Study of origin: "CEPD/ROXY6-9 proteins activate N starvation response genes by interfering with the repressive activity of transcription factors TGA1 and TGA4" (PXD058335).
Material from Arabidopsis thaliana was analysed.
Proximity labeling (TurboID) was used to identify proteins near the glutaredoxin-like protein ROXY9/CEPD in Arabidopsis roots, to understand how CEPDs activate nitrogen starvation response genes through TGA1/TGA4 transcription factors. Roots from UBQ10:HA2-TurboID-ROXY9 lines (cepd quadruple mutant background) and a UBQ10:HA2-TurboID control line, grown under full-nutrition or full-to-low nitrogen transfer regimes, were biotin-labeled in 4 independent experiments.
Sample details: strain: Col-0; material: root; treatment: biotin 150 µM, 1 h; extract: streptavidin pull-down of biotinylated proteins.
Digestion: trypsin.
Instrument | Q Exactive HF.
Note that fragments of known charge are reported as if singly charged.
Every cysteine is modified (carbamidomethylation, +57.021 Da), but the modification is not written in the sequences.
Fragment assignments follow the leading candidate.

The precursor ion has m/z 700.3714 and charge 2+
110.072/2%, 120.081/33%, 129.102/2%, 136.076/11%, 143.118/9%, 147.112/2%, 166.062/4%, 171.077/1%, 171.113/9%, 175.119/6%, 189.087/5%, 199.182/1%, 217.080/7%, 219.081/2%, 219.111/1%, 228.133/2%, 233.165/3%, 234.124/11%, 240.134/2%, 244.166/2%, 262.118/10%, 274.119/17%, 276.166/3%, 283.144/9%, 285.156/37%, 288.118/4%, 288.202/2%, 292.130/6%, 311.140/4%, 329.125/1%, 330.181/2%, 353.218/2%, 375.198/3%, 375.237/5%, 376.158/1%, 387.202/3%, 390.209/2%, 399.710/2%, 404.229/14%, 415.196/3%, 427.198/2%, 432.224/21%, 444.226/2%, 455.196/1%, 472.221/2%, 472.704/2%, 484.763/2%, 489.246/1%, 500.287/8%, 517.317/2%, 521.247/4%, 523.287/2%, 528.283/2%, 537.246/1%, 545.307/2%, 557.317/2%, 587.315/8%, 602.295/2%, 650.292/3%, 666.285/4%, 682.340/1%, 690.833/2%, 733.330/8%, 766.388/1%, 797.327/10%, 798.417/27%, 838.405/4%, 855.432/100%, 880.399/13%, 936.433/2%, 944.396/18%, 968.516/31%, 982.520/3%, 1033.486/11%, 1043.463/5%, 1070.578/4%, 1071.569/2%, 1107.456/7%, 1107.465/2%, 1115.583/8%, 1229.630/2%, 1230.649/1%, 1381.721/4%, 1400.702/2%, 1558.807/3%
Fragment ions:
mz,ion
175.119,y1 +R
288.202,y2 +I
375.237,y3 +S
587.315,y5 +PD
798.417,y7 +PN
399.710,y7++
855.432,y8 +G
968.516,y9 +I
484.763,y9++
1115.583,y10 +F
1229.630,y11 +N
171.113,b2 +GI
285.156,b3 +N
432.224,b4 +F
545.307,b5 +I
838.405,y8-NH3
415.196,b4-NH3
528.283,b5-NH3
143.118,a2
404.229,a4
517.317,a5
228.133,int IN
234.124,int NF-CO
262.118,int NF
120.081,Imm-F
Peptide: GINFIGPNPDSIR (prob. 0.99)
Mods: none; Elemental formula: C62H98N18O19; Precursor mass error: +1.9 ppm; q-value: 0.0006; Specificity: one end was not made by the enzyme